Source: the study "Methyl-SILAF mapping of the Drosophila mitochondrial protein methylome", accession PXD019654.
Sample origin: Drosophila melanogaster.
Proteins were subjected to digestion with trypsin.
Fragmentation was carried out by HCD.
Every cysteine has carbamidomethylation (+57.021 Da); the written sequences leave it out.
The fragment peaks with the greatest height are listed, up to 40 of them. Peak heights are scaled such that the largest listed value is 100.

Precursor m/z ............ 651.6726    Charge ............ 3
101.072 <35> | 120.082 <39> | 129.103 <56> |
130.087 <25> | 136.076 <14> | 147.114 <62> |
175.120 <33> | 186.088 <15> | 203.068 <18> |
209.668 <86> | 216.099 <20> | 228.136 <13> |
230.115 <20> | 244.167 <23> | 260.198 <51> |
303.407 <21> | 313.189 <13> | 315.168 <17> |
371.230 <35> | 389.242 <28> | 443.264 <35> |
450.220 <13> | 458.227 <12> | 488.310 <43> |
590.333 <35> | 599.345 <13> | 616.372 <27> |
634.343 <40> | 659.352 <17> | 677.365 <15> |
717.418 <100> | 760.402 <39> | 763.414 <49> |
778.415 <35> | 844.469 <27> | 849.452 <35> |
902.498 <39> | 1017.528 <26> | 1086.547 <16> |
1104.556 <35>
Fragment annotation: 147.114 is y1, 260.198 is y2, 389.242 is y3, 488.310 is y4, 616.372 is y5, 717.418 is y6, 902.498 is y8, 1017.528 is y9, 1104.556 is y10, 443.264 is b4, 590.333 is b5, 677.365 is b6, 778.415 is b7, 849.452 is b8, 129.103 is y1-H2O, 130.087 is y1-NH3, 371.230 is y3-H2O, 599.345 is y5-NH3, 1086.547 is y10-H2O, 659.352 is b6-H2O, 760.402 is b7-H2O, 186.088 is int(GQ), 203.068 is int(SD), 216.099 is int(SQ), 228.136 is int(QV), 230.115 is int(QT), 315.168 is int(SQV), 458.227 is int(TQVE), 101.072 is Q immonium, 120.082 is F immonium
Sequence: KSQVFSTASDGQTQVEIK [99%]
Modifications: none | Elemental formula: C83H137N23O31 | Error: +5.6 ppm | Backbone bonds with an ion: 13 of 17 | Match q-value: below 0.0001 | Taxon: Drosophila melanogaster | Precursor neutral mass: 1951.996 Da | Stretches of unproven order: K1-V4, G11-Q12